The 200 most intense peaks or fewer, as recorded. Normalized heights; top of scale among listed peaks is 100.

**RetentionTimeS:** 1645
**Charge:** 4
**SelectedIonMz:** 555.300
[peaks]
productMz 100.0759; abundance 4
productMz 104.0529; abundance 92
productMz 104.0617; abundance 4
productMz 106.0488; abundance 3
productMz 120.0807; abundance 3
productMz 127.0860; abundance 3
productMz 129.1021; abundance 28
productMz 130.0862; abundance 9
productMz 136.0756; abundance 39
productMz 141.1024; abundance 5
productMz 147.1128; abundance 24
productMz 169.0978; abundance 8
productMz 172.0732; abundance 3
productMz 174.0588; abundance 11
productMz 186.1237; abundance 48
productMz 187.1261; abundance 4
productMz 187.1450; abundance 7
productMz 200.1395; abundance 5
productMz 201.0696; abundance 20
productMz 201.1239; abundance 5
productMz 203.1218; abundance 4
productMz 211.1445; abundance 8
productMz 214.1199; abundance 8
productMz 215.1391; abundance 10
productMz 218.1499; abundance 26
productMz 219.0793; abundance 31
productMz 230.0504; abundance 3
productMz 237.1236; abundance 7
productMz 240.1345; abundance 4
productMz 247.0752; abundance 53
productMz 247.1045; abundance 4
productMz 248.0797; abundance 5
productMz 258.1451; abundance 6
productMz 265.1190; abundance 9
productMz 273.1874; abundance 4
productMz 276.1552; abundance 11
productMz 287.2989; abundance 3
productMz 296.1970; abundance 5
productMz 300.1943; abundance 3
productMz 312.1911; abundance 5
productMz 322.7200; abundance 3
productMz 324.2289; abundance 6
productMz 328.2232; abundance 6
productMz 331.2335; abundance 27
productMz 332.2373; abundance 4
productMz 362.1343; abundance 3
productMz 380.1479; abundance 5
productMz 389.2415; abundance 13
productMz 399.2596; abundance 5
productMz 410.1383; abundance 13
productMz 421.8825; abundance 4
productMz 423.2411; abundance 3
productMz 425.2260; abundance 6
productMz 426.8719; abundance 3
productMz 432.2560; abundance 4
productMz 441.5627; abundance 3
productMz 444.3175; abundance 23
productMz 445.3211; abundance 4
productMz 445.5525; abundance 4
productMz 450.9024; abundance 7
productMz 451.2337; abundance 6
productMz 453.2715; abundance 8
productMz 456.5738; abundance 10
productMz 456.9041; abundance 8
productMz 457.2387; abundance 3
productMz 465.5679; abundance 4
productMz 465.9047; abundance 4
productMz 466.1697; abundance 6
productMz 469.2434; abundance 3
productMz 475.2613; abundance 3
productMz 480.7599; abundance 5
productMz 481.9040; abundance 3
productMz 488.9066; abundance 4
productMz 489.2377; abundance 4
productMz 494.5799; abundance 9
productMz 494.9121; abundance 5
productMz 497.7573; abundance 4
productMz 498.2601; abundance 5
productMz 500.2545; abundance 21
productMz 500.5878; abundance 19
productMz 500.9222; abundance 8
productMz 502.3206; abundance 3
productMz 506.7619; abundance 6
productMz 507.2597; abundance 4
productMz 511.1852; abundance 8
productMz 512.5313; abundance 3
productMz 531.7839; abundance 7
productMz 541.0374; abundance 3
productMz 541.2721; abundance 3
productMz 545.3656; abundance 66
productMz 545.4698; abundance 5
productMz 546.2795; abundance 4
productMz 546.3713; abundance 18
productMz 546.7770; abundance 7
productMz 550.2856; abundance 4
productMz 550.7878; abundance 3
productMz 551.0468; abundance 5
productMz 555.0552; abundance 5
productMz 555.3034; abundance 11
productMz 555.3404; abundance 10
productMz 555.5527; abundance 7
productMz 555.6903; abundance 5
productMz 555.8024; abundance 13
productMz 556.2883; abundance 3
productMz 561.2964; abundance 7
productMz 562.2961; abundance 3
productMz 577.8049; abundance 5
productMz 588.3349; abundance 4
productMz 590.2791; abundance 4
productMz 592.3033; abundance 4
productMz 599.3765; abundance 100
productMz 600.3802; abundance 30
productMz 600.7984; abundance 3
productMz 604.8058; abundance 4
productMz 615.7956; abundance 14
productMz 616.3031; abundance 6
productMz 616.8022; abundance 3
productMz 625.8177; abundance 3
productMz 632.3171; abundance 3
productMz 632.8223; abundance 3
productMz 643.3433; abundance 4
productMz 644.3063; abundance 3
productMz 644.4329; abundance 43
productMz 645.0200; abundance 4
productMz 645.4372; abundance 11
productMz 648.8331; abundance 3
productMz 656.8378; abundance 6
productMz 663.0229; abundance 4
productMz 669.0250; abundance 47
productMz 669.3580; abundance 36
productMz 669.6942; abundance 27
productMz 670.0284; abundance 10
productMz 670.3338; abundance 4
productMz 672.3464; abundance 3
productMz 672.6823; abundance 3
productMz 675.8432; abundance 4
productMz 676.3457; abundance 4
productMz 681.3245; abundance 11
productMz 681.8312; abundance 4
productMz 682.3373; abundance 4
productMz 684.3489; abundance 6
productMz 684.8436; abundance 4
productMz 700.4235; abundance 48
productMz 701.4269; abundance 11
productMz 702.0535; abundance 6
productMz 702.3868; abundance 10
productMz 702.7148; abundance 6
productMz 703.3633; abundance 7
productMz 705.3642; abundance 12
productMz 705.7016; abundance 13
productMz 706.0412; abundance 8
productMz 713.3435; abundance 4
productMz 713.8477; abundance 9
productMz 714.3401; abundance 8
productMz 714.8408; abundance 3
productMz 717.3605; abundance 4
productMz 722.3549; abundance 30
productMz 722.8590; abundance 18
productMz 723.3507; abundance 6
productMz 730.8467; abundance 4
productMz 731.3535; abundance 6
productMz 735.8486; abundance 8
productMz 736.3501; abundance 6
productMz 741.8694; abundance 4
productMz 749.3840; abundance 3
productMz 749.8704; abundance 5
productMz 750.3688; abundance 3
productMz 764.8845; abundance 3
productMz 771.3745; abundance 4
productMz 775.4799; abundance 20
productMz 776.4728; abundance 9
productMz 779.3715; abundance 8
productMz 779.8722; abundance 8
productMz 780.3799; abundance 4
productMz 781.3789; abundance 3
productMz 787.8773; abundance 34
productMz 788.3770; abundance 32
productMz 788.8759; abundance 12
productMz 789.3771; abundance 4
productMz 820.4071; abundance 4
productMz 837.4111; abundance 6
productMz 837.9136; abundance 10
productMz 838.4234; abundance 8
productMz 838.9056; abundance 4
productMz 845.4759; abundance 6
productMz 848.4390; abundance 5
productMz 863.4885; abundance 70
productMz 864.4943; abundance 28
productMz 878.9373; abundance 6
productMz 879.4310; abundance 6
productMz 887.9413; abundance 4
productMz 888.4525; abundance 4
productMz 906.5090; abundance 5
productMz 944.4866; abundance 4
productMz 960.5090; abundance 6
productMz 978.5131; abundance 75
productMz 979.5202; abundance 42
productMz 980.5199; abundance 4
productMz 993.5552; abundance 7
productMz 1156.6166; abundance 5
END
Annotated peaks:
y_1 147.1128
y_2 218.1499
y_3 331.2335
y_4 444.3175
y_5 545.3656
y_5^2+ 273.1874
y_6 644.4329
y_6^2+ 322.7200
y_7 775.4799
y_8 906.5090
y_9 993.5552
y_10 1156.6166
y_17^3+ 669.0250
y_18^3+ 702.0535
b_2 214.1199
b_9^2+ 531.7839
b_11^2+ 656.8378
b_12^2+ 722.3549
b_12^3+ 481.9040
b_13^2+ 787.8773
b_14^2+ 837.4111
b_15^2+ 887.9413
b_16^2+ 944.4866
y_1-H2O 129.1021
y_1-NH3 130.0862
y_2-H2O 200.1395
y_2-NH3 201.1239
b_10-NH3^2+ 604.8058
b_12-H2O^2+ 713.3435
b_12-NH3^2+ 713.8477
b_13-NH3^2+ 779.3715
b_15-H2O^2+ 878.9373
a_2 186.1237
p-NH3^4+ 551.0468
internal TL-CO 187.1450
internal SM-H2O 201.0696
internal TL 215.1391
internal SM 219.0793
internal KE-H2O 240.1345
internal KE 258.1451
internal TLL 328.2232
internal TLLA 399.2596
immonium M 104.0529
immonium Y 136.0756
a_2 isotope 187.1261
y_3 isotope 332.2373
y_4 isotope 445.3211
y_5 isotope 546.3713
y_6 isotope 645.4372
y_17^3+ isotope 669.3580
y_17^3+ 2nd isotope 669.6942
y_17^3+ 3rd isotope 670.0284
y_18^3+ isotope 702.3868
y_18^3+ 2nd isotope 702.7148
b_12^2+ isotope 722.8590
b_13-NH3^2+ isotope 779.8722
b_13-NH3^2+ 2nd isotope 780.3799
b_13^2+ isotope 788.3770
b_13^2+ 2nd isotope 788.8759
b_13^2+ 3rd isotope 789.3771
b_14^2+ isotope 837.9136
b_15-H2O^2+ isotope 879.4310
Top candidate: NVGRYSKEKYSMMVTLLAK - 0.99
Modified residues: none
Formula: C98H164N26O28S2
Explained intensity: 46%
Bonds covered: 12 of 18
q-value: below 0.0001
Taxon: Akkermansia muciniphila
Probable second peptide in the scan: MDYTPLIEK/2 at m/z 555.28, with b_2 247.0752, y_2 276.1552, y_3 389.2415, b_3 410.1383, y_4 502.3206, b_4 511.1852, y_5 599.3765, y_6 700.4235, y_7 863.4885, y_8 978.5131

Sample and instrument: Sample from Akkermansia muciniphila ATCC BAA-835. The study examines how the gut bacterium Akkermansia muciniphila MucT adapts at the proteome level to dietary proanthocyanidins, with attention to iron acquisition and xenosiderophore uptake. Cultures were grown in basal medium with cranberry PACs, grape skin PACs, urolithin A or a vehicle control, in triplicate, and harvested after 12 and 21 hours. Conditions of this sample: strain: MucT (ATCC BAA-835); material: cells; medium: basal medium; treatment: vehicle control; time: 12 h. Proteins were cut into peptides with trypsin. Recorded with HCD fragmentation (instrument: Orbitrap Exploris 480).